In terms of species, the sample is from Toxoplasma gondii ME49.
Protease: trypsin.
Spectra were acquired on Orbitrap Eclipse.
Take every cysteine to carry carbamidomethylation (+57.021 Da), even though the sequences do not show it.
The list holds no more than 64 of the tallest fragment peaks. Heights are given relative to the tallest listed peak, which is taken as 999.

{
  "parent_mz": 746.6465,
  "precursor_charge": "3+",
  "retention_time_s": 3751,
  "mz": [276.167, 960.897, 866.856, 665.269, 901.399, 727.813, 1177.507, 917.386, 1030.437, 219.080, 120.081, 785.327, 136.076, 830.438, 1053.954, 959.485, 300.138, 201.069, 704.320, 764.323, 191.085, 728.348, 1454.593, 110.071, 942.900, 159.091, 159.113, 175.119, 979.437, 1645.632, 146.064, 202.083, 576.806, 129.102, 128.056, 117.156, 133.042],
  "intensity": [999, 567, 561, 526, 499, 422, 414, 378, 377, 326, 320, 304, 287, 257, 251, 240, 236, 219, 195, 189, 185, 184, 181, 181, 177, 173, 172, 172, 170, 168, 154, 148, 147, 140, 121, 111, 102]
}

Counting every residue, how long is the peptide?
The peptide has 19 residues.

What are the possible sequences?
MSVSTYDGGYFEHVNCDTR, 99%

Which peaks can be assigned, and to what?
175.119 [y_1]; 276.167 [y_2]; 665.269 [y_5]; 901.399 [y_7]; 1030.437 [y_8]; 1177.507 [y_9]; 727.813 [y_12++]; 785.327 [y_13++]; 866.856 [y_14++]; 917.386 [y_15++]; 960.897 [y_16++]; 1053.954 [y_18++]; 219.080 [b_2]; 201.069 [b_2-H2O]; 300.138 [b_3-H2O]; 191.085 [a_2]; 110.071 [imm H]; 120.081 [imm F]; 133.042 [imm C(cam)]; 136.076 [imm Y]

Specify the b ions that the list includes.
b2.